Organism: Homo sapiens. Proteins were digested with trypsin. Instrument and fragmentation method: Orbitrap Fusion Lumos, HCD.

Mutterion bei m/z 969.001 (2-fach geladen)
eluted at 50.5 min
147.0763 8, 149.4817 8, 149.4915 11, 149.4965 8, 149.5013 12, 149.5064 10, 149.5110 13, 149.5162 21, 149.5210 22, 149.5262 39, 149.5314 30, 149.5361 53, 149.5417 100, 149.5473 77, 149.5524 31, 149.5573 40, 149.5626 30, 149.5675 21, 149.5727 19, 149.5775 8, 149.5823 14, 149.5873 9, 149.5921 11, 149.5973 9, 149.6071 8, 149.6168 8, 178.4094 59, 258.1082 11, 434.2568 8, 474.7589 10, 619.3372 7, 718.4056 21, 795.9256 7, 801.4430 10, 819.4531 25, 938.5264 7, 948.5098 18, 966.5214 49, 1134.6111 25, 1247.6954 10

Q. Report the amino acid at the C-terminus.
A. Q (glutamine).

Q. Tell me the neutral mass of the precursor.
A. Applying (m/z − 1.00728) × 2 yields 1935.987 Da.

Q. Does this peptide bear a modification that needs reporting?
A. Yes. Modification entry: a TMTpro tag on the N-terminus.

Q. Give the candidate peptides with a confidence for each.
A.
- (tmtpro)-EQGVTFPAIGSQAAEQ [0.99]

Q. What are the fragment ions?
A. 147.0763 -> y1 | 258.1082 -> y2-H2O | 434.2568 -> b1 | 619.3372 -> b3 | 718.4056 -> b4 | 801.4430 -> b5-H2O | 819.4531 -> b5 | 938.5264 -> a6 | 948.5098 -> b6-H2O | 966.5214 -> b6 | 1134.6111 -> b8 | 1247.6954 -> b9

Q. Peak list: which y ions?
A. y1.

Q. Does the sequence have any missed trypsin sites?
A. Zero.

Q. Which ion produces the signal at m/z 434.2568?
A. m/z 434.2568 corresponds to b1, i.e. the first residue (E), charge 1+.